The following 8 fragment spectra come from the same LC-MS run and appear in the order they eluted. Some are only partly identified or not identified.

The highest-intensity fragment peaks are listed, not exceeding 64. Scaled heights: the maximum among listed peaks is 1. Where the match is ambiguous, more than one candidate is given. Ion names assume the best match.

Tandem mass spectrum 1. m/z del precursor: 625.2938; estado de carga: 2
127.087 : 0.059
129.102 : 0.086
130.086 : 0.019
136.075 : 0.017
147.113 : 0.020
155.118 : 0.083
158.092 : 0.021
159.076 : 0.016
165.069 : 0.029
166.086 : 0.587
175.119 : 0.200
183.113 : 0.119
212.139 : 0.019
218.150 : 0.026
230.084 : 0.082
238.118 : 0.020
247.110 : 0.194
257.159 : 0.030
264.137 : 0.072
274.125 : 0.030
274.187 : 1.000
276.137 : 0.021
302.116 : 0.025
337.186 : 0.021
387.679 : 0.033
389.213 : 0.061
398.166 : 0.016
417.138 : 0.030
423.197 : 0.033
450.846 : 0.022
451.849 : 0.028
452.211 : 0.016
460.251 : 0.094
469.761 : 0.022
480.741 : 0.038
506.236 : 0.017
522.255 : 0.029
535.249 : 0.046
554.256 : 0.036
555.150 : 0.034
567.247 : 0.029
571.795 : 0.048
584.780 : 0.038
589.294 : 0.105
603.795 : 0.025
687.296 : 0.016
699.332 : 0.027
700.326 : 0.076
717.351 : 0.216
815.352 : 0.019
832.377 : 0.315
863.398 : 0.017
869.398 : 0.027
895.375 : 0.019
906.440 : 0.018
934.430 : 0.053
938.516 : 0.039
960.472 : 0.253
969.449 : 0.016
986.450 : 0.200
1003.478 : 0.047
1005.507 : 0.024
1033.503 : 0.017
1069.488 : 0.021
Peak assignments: 175.12 y1, 274.19 y2, 389.21 y3, 460.25 y4, 589.29 y5, 717.35 y6, 832.38 y7, 1003.48 y8, 247.11 b2, 158.09 y1-NH3, 257.16 y2-NH3, 700.33 y6-NH3, 815.35 y7-NH3, 986.45 y8-NH3, 567.25 y9-NH3^2+, 183.11 b2-CH4SO
Likeliest peptide: VM[+15.9949]K[+43.0058]DQEADVR (prob. 90%)
Neutral mass: 1248.573 Da

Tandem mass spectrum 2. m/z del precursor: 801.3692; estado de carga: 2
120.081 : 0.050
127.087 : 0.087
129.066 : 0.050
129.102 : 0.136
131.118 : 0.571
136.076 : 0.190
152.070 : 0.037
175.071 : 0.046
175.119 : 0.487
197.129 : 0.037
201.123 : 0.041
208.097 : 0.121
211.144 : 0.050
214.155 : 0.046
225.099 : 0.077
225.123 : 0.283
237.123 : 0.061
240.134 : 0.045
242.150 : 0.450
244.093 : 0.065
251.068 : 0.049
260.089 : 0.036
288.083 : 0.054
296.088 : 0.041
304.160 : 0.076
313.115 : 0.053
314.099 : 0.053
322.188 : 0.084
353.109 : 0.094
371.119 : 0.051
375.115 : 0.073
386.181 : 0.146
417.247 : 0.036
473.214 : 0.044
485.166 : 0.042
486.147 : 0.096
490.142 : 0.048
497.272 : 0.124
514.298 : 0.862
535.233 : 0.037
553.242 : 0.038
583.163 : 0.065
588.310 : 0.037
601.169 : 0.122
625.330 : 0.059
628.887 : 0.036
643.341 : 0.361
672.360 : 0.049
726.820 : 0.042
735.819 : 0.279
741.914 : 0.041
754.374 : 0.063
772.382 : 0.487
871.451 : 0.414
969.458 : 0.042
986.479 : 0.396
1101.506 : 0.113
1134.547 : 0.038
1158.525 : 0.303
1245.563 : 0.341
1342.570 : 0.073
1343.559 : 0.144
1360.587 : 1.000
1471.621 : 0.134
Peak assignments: 175.12 y1, 304.16 y2, 417.25 y3, 514.30 y4, 643.34 y5, 772.38 y6, 871.45 y7, 986.48 y8, 1101.51 y9, 1158.53 y10, 1245.56 y11, 1360.59 y12, 242.15 b2, 497.27 y4-NH3, 625.33 y5-H2O, 754.37 y6-H2O, 969.46 y8-NH3, 1342.57 y12-H2O, 1343.56 y12-NH3, 1471.62 y13-NH3, 735.82 y13-H2O^2+, 225.12 b2-NH3, 214.16 a2, 211.14 internal PL, 244.09 internal QN[+0.9840], 260.09 internal N[+0.9840]SG, 288.08 internal GDD, 375.12 internal N[+0.9840]SGD
Likeliest peptide: IQN[+0.9840]SGDDVEEPLER (prob. 99%)
Neutral mass: 1600.724 Da

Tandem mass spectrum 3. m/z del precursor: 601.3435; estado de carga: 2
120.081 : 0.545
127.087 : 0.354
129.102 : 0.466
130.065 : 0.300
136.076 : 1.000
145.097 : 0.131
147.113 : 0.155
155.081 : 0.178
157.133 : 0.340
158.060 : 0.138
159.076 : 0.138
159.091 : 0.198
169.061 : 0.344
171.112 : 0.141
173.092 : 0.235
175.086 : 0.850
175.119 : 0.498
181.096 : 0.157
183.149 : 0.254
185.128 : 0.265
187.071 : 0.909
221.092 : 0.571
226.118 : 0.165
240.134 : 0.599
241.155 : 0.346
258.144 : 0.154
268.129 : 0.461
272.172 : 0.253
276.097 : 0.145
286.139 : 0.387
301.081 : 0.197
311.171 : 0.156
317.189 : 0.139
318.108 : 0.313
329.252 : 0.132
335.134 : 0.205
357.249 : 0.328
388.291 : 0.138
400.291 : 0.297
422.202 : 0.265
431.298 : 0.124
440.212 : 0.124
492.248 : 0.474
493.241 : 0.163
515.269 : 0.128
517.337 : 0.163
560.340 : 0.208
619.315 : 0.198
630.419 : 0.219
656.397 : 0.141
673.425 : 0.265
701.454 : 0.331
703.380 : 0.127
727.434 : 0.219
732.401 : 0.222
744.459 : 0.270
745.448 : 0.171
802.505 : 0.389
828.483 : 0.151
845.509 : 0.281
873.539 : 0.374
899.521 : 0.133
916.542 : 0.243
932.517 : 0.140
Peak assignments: 147.11 y1, 431.30 y3, 560.34 y4, 673.43 y5, 744.46 y6, 845.51 y7, 916.54 y8, 187.07 b2, 286.14 b3, 129.10 y1-H2O, 656.40 y5-NH3, 727.43 y6-NH3, 828.48 y7-NH3, 899.52 y8-NH3, 169.06 b2-H2O, 268.13 b3-H2O, 440.21 b5-H2O, 159.08 a2, 258.14 a3
Likeliest peptide: EGVATAIEK[+43.0058]LK (prob. 90%)
Neutral mass: 1200.672 Da

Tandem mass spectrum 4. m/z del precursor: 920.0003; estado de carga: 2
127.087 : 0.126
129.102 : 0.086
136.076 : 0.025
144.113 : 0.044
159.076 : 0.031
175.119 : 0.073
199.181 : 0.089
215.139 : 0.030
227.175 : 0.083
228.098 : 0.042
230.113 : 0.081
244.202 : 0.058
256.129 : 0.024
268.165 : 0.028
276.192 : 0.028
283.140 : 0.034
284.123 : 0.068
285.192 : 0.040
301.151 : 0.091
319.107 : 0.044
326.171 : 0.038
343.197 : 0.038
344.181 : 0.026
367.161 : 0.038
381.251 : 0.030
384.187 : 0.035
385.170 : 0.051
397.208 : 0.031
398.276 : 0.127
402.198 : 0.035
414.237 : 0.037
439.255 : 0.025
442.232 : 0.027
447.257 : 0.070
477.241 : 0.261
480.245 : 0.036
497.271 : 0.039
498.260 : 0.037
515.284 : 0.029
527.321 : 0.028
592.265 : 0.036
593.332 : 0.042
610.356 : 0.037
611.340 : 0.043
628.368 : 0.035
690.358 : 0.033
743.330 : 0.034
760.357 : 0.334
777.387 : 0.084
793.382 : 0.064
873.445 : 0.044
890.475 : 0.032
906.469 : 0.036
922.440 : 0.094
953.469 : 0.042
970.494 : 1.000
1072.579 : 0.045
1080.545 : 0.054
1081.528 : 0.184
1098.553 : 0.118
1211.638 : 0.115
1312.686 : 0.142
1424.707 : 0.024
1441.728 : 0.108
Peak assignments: 175.12 y1, 477.24 y4, 592.27 y5, 760.36 y7, 873.45 y8, 970.49 y9, 1098.55 y10, 1211.64 y11, 1312.69 y12, 1441.73 y13, 227.18 b2, 398.28 b3, 527.32 b4, 628.37 b5, 743.33 y7-NH3, 953.47 y9-NH3, 1080.55 y10-H2O, 1081.53 y10-NH3, 1424.71 y13-NH3, 381.25 b3-NH3, 610.36 b5-H2O, 611.34 b5-NH3, 199.18 a2, 215.14 internal TL, 283.14 internal K[+43.0058]E-H2O, 284.12 internal PAD, 285.19 internal LK[+43.0058], 301.15 internal K[+43.0058]E, 326.17 internal ETL-H2O, 343.20 internal TLQ, 344.18 internal ETL, 384.19 internal K[+43.0058]ET-H2O, 385.17 internal PADT, 397.21 internal LPAD, 402.20 internal K[+43.0058]ET, 414.24 internal LK[+43.0058]E, 515.28 internal LK[+43.0058]ET
Likeliest peptide: ILK[+43.0058]ETLQPLPADTSNR (prob. 90%)
Neutral mass: 1837.986 Da

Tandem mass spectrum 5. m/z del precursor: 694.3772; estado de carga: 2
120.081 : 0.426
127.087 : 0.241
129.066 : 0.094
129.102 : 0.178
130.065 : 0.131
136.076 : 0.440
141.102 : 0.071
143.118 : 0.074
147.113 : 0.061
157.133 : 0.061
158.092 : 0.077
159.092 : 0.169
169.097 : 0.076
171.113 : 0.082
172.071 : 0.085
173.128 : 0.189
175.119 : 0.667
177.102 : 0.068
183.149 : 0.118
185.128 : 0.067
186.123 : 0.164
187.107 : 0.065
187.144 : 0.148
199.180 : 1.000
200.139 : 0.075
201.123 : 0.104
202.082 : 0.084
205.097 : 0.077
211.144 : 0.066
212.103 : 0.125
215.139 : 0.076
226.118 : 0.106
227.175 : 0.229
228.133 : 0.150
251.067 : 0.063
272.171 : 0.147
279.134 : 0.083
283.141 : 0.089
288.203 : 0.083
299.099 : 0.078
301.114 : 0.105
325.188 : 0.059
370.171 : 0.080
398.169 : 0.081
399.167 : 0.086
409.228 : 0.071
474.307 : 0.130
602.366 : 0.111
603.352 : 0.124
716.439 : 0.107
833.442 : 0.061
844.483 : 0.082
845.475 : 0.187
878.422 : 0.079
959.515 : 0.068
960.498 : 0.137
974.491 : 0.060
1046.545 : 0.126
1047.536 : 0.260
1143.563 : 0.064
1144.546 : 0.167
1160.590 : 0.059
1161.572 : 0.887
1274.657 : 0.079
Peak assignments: 175.12 y1, 288.20 y2, 474.31 y4, 603.35 y5, 716.44 y6, 845.48 y7, 960.50 y8, 1047.54 y9, 1161.57 y10, 1274.66 y11, 227.18 b2, 158.09 y1-NH3, 1143.56 y10-H2O, 1144.55 y10-NH3, 199.18 a2, 169.10 internal SV-H2O, 187.11 internal SV, 200.14 internal IN-CO, 202.08 internal NS, 228.13 internal IN
Likeliest peptide: IINSDEIQ[+0.9840]SVIR (prob. 95%)
Neutral mass: 1386.740 Da

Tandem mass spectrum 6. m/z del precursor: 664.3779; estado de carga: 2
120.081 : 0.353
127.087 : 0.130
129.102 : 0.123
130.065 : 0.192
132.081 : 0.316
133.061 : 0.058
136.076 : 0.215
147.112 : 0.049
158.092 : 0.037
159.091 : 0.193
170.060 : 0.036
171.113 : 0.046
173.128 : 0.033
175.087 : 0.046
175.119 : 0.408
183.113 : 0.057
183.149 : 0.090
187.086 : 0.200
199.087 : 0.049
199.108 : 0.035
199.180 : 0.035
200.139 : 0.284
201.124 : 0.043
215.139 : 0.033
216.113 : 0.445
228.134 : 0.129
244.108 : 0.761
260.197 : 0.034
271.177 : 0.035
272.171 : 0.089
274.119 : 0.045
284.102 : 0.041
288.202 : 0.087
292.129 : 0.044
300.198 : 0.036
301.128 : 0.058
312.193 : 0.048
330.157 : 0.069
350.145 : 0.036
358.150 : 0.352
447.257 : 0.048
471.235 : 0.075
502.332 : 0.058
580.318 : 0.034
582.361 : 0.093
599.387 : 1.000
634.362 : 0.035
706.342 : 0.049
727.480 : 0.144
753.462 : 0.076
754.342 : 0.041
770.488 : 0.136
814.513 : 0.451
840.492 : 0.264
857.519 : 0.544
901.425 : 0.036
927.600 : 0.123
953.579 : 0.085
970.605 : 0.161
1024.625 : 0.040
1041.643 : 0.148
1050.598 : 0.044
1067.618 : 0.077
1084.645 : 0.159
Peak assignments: 175.12 y1, 288.20 y2, 502.33 y4, 599.39 y5, 300.20 y5^2+, 770.49 y6, 857.52 y7, 970.61 y8, 1084.65 y9, 244.11 b2, 358.15 b3, 471.24 b4, 158.09 y1-NH3, 271.18 y2-NH3, 582.36 y5-NH3, 753.46 y6-NH3, 840.49 y7-NH3, 953.58 y8-NH3, 1067.62 y9-NH3, 216.11 a2, 330.16 a3, 171.11 internal PT-CO, 173.13 internal LS-CO, 183.11 internal LS-H2O, 199.11 internal PT, 200.14 internal NL-CO, 201.12 internal LS, 215.14 internal TL, 228.13 internal NL, 301.13 internal WN, 312.19 internal PTL, 159.09 imm W
Likeliest peptide: GWNLSK[+43.0058]PTLLR (prob. 90%)
Neutral mass: 1326.741 Da

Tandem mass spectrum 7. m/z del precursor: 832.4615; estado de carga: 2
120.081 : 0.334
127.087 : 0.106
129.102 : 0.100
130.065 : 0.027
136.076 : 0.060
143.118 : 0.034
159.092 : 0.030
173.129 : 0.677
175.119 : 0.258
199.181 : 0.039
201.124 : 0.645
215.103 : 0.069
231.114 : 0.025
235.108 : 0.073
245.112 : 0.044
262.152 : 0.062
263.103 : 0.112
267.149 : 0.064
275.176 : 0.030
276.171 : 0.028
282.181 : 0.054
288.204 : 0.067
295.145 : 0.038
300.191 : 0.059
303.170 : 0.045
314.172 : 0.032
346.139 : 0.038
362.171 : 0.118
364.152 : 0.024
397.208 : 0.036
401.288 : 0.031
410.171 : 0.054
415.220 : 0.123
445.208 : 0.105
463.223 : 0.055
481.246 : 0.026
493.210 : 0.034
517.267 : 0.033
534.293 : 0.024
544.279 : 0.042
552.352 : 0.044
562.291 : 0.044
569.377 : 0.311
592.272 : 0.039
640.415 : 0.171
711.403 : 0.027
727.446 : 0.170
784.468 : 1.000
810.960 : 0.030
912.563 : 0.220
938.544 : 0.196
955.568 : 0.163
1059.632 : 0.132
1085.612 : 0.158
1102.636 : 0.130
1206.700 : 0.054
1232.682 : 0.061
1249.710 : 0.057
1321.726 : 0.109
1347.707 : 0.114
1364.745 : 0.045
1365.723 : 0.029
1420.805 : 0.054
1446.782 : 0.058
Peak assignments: 175.12 y1, 288.20 y2, 401.29 y3, 569.38 y5, 640.42 y6, 727.45 y7, 784.47 y8, 955.57 y9, 1102.64 y10, 1249.71 y11, 1364.75 y12, 201.12 b2, 300.19 b3, 415.22 b4, 562.29 b5, 552.35 y5-NH3, 938.54 y9-NH3, 1085.61 y10-NH3, 1232.68 y11-NH3, 1347.71 y12-NH3, 1446.78 y13-NH3, 282.18 b3-H2O, 397.21 b4-H2O, 544.28 b5-H2O, 173.13 a2, 534.29 a5, 215.10 internal VD, 235.11 internal DF-CO, 263.10 internal DF, 267.15 internal FF-CO, 295.15 internal FF, 314.17 internal VVD, 362.17 internal VDF, 410.17 internal DFF, 120.08 imm F
Likeliest peptide: TVVDFFK[+43.0058]GSAPALIR (prob. 90%)
Neutral mass: 1662.908 Da

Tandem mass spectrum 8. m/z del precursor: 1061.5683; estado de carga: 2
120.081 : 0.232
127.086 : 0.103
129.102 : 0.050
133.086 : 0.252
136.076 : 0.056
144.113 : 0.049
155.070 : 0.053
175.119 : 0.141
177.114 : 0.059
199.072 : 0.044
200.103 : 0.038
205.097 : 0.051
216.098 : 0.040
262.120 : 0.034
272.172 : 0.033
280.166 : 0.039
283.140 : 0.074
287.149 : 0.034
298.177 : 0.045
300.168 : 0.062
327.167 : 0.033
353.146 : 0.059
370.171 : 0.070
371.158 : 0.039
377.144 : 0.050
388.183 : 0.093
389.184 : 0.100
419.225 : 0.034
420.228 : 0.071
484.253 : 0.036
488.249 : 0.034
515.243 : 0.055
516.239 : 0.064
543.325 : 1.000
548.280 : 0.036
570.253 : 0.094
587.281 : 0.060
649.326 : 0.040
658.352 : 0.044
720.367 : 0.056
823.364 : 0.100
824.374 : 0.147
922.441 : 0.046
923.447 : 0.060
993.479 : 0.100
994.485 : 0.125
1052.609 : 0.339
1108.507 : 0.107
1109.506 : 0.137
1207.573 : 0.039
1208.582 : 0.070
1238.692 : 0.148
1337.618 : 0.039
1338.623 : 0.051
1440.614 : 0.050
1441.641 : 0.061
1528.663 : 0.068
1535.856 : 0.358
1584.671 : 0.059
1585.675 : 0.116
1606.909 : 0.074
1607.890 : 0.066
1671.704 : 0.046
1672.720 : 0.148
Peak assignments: 175.12 y1, 543.33 y5, 658.35 y6, 1052.61 y10, 1238.69 y11, 1535.86 y14, 388.18 b3, 516.24 b4, 587.28 b5, 199.07 b2-H2O, 370.17 b3-H2O, 371.16 b3-NH3, 570.25 b5-NH3, 488.25 a4, 200.10 internal QA, 272.17 internal K[+43.0058]Q-CO, 280.17 internal PSL-H2O, 298.18 internal PSL, 300.17 internal K[+43.0058]Q, 484.25 internal PSLW
Likeliest peptide: DTK[+43.0058]QAPSLWPALLDPATVR (prob. 40%); alternatively anything else (prob. 60%)
Neutral mass: 2121.122 Da

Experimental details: The sample was digested using trypsin.